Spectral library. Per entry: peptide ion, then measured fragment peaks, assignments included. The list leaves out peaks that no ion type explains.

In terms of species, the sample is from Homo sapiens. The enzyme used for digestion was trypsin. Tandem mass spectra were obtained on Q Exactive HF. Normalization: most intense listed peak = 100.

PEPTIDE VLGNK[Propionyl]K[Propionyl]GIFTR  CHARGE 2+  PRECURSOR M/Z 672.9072
BEGIN PEAKS
MZ 593.342 INT 100 "y5"
MZ 1132.646 INT 96 "y9"
MZ 185.166 INT 92 "a2"
MZ 777.461 INT 69 "y6"
MZ 175.120 INT 51 "y1"
MZ 423.235 INT 44 "y3"
MZ 213.160 INT 38 "b2"
MZ 356.192 INT 28 "GNK[Propionyl] internal"
MZ 276.166 INT 25 "y2"
MZ 961.579 INT 21 "y7"
MZ 536.318 INT 14 "y4"
MZ 120.081 INT 14 "imm(F)"
MZ 614.855 INT 12 "y10-NH3^2+"
MZ 481.298 INT 11 "y7^2+"
MZ 469.275 INT 10 "LGNK[Propionyl] internal"
MZ 568.352 INT 9 "b5"
MZ 299.171 INT 8 "NK[Propionyl] internal"
MZ 285.158 INT 8 "LGN internal"
END PEAKS
Estimated probability: 0.90